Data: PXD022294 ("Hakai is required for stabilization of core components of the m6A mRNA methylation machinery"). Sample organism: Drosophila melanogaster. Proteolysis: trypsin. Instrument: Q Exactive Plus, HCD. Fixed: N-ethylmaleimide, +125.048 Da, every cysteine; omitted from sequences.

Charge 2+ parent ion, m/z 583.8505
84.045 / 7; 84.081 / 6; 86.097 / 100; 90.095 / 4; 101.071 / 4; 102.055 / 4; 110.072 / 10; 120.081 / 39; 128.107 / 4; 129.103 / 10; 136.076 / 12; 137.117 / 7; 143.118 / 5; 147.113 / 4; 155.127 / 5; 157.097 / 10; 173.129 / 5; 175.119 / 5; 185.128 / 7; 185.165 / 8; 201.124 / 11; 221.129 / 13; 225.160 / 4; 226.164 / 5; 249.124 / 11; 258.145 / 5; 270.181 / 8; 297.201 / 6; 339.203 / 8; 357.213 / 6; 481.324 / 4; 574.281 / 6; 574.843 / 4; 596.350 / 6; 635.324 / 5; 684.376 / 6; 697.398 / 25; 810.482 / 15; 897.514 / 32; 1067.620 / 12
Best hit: VGLSLTDALAAK(+8.01)
Conf.: high, 99%
Competing matches: none found
PTMs: a heavy SILAC label on K12
Formula: C45[13C]6H91N11[15N]2O17
Calculated monoisotopic mass: 1165.6798 Da
Precursor error: +5.7 ppm
Explained intensity: 65%
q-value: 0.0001
Source protein: Actin-histidine N-methyltransferase (Setd3, Q9W3U1)
Protein positions: 391-402
Species: Drosophila melanogaster
Order not fixed by the main ion series: A8-L9
Ions assigned:
  86.097 L/I immonium
  129.103 a(2)
  137.117 y(1)-H2O
  155.127 y(1)
  157.097 b(2)
  173.129 internal-LS-CO
  185.128 internal-AL
  201.124 internal-LS
  226.164 y(2)
  258.145 internal-GLS
  270.181 b(3)
  297.201 y(3)
  339.203 b(4)-H2O
  357.213 b(4)
  481.324 y(5)
  574.843 p-H2O²⁺
  596.350 y(6)
  697.398 y(7)
  810.482 y(8)
  897.514 y(9)
  1067.620 y(11)